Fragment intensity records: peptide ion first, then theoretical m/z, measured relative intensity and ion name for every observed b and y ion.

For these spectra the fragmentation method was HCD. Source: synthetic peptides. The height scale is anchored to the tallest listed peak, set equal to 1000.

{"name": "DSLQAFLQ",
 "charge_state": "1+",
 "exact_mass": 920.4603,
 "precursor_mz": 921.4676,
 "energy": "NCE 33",
 "peaks": [[147.076, 587, "y1"], [203.066, 149, "b2"], [260.160, 461, "y2"], [316.150, 264, "b3"], [407.229, 66, "y3"], [444.209, 419, "b4"], [478.266, 29, "y4"], [515.246, 1000, "b5"], [606.325, 23, "y5"], [662.314, 244, "b6"], [775.398, 37, "b7"]]}

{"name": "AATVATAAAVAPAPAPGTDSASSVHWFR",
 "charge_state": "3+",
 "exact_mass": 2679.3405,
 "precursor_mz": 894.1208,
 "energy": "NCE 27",
 "peaks": [[175.119, 43, "y1"], [244.129, 55, "b3"], [322.187, 40, "y2"], [343.198, 72, "b4"], [414.235, 74, "b5"], [508.267, 21, "y3"], [515.282, 46, "b6"], [586.320, 68, "b7"], [645.326, 61, "y4"], [657.357, 91, "b8"], [723.842, 393, "y13++"], [728.394, 113, "b9"], [744.394, 22, "y5"], [759.360, 47, "y14++"], [807.887, 629, "y15++"], [827.462, 86, "b10"], [843.405, 106, "y16++"], [891.932, 1000, "y17++"], [898.499, 42, "b11"], [918.458, 56, "y7"], [927.450, 641, "y18++"], [976.984, 124, "y19++"], [989.495, 32, "y8"], [1012.503, 116, "y20++"], [1048.021, 134, "y21++"], [1076.527, 93, "y9"], [1083.540, 55, "y22++"], [1134.064, 36, "y23++"], [1169.582, 41, "y24++"], [1191.554, 47, "y10"], [1446.676, 236, "y13"], [1517.713, 35, "y14"], [1614.766, 108, "y15"], [1782.856, 61, "y17"]]}

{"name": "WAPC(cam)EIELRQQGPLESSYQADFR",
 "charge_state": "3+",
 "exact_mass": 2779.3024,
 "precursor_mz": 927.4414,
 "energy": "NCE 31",
 "peaks": [[175.119, 72, "y1"], [258.124, 173, "b2"], [322.187, 908, "y2"], [437.214, 34, "y3"], [508.251, 67, "y4"], [578.284, 21, "b9++"], [636.310, 84, "y5"], [656.812, 37, "y11++"], [685.323, 14, "y12++"], [799.373, 88, "y6"], [886.405, 147, "y7"], [891.432, 132, "y15++"], [947.959, 296, "b16++"], [947.974, 296, "y16++"], [973.437, 339, "y8"], [999.460, 13, "b8"], [1012.495, 400, "y17++"], [1069.037, 342, "y18++"], [1102.480, 233, "y9"], [1133.559, 509, "y19++"], [1155.562, 24, "b9"], [1213.574, 579, "y20++"], [1215.564, 56, "y10"], [1262.100, 1000, "y21++"], [1297.619, 100, "y22++"], [1312.617, 72, "y11"], [1369.638, 107, "y12"], [1468.700, 14, "b12"], [1625.755, 16, "y14"]]}

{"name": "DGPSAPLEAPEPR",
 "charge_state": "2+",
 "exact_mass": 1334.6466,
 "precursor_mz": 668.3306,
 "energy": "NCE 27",
 "peaks": [[173.056, 3, "b2"], [175.119, 4, "y1"], [270.108, 16, "b3"], [272.172, 88, "y2"], [357.140, 29, "b4"], [401.214, 3, "y3"], [406.219, 1, "y7++"], [428.178, 288, "b5"], [454.745, 67, "y8++"], [490.264, 26, "y9++"], [498.267, 91, "y4"], [525.230, 8, "b6"], [569.304, 125, "y5"], [582.306, 154, "y11++"], [610.817, 16, "y12++"], [638.314, 18, "b7"], [698.347, 61, "y6"], [767.357, 17, "b8"], [811.431, 29, "y7"], [838.394, 18, "b9"], [908.484, 1000, "y8"], [979.521, 69, "y9"], [1064.490, 7, "b11"], [1066.553, 30, "y10"], [1163.605, 5, "y11"]]}